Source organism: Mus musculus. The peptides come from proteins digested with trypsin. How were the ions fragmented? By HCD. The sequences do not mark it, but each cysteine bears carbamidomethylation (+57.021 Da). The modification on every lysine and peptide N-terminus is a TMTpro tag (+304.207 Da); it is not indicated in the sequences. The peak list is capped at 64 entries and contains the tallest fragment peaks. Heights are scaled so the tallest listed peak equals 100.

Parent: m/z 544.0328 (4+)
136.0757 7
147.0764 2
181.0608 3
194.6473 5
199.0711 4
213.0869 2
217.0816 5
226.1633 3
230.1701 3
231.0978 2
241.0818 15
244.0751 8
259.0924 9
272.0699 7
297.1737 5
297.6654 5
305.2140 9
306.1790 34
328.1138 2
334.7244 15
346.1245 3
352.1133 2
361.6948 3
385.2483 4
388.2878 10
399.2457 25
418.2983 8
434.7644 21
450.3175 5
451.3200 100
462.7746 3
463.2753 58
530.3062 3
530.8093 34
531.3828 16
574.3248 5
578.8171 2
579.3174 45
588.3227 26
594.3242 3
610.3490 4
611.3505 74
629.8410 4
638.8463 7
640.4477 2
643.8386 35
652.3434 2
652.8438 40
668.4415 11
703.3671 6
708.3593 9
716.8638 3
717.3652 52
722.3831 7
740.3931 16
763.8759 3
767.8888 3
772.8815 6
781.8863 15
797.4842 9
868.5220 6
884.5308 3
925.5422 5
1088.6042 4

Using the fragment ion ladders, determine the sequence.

Precursor (4+) at m/z 544.0328: neutral mass 2172.102 Da.

y ions, from the C-terminus, starting at water plus a proton (19.018):
y1 451.3200: +432.3022 = K(+304.21)
y2 611.3505: +160.0305 = C(+57.02)
y3 740.3931: +129.0426 = E
The gap from the last y ion to the whole peptide (MH+) is 1432.72, which corresponds to residues not identified by this step

We read the b series from the N-terminus, starting from a proton (1.007):
b1 418.2983: +417.2910 = L/I with the terminal +304.21
b2 531.3828: +113.0845 = L/I
b3 668.4415: +137.0587 = H
b4 797.4842: +129.0427 = E
b5 868.5220: +71.0378 = A
b6 925.5422: +57.0202 = G
b7 1088.6042: +163.0620 = Y

Joining the ladders at b 1088.6042 and y 740.3931: 345.12 = residues not identified by this step

That gives LLHEAGY[345.12]ECK; these steps do not settle the rest. L is written for L/I.

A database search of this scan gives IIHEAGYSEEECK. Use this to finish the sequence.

SEE weighs 345.117, for the gap of 345.12.
The peptide's calculated mass is 2172.102 Da.

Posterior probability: 99%
Peak assignments:
* 136.0757 = immonium Y
* 199.0711 = int SE-H2O
* 217.0816 = int SE
* 226.1633 = y1(2+)
* 231.0978 = int EE-CO
* 241.0818 = int EE-H2O
* 259.0924 = int EE
* 297.6654 = y2-NH3(2+)
* 305.2140 = whole tag
* 306.1790 = y2(2+)
* 328.1138 = int SEE-H2O
* 334.7244 = b3(2+)
* 346.1245 = int SEE
* 361.6948 = y3-H2O(2+)
* 399.2457 = b4(2+)
* 418.2983 = b1
* 434.7644 = b5(2+)
* 451.3200 = y1
* 463.2753 = b6(2+)
* 531.3828 = b2
* 579.3174 = b8-H2O(2+)
* 588.3227 = b8(2+)
* 594.3242 = y2-NH3
* 611.3505 = y2
* 640.4477 = a3
* 643.8386 = b9-H2O(2+)
* 652.8438 = b9(2+)
* 668.4415 = b3
* 708.3593 = b10-H2O(2+)
* 717.3652 = b10(2+)
* 722.3831 = y3-H2O
* 740.3931 = y3
* 772.8815 = b11-H2O(2+)
* 781.8863 = b11(2+)
* 797.4842 = b4
* 868.5220 = b5
* 925.5422 = b6
* 1088.6042 = b7